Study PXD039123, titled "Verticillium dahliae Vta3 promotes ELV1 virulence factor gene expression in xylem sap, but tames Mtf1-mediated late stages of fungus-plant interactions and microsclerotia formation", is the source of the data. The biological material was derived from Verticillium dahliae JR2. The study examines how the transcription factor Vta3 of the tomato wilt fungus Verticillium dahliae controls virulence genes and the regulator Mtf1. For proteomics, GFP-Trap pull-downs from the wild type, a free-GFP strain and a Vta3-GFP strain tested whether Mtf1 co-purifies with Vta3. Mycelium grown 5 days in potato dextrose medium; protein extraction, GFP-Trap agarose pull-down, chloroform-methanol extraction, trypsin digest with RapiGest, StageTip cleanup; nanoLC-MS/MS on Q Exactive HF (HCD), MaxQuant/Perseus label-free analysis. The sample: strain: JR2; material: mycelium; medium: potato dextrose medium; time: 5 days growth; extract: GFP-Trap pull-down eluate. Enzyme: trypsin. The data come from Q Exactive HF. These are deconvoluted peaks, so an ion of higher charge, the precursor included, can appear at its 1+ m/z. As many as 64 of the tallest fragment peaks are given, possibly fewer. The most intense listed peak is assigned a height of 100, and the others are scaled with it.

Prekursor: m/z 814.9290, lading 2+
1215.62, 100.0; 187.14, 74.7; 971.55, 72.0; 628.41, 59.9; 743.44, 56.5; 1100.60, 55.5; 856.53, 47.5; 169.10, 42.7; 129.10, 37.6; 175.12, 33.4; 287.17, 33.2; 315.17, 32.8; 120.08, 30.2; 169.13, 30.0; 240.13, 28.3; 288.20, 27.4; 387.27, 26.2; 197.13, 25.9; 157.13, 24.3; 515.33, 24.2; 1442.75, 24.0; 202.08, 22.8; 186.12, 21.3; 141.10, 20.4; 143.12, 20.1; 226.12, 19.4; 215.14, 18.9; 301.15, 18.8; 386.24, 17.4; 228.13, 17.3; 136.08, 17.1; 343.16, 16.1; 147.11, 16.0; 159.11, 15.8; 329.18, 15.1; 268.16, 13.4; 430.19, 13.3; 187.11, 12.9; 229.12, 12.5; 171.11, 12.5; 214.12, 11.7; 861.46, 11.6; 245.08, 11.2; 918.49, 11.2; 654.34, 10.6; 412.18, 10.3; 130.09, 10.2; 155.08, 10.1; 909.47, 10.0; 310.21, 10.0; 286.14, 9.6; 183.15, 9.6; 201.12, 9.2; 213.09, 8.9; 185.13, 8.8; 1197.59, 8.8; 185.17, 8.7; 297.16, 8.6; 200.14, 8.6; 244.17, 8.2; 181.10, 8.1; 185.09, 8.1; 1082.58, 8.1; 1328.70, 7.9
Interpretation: VSGGLDEDLDLQVLR, firm
Monoisotopic mass: 1627.8417 Da | Matched intensity: 57% | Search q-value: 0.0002 | Observed mass: 1627.843 Da | Order not shown by the fragments: V1-S2
Matched peaks: internal GL-CO 143.12; a2 159.11; b2-H2O 169.10; internal GL 171.11; y1 175.12; b2 187.11; internal QV-CO 200.14; internal LD-CO 201.12; internal SGG 202.08; b3-H2O 226.12; internal QV 228.13; internal LD 229.12; internal DE 245.08; internal GLD 286.14; y2 288.20; b4 301.15; internal SGGL 315.17; internal GGLD 343.16; y3 387.27; y4 515.33; y5 628.41; y6 743.44; y7 856.53; y8 971.55; y9-H2O 1082.58; y9 1100.60; y10 1215.62; y11 1328.70; y13 1442.75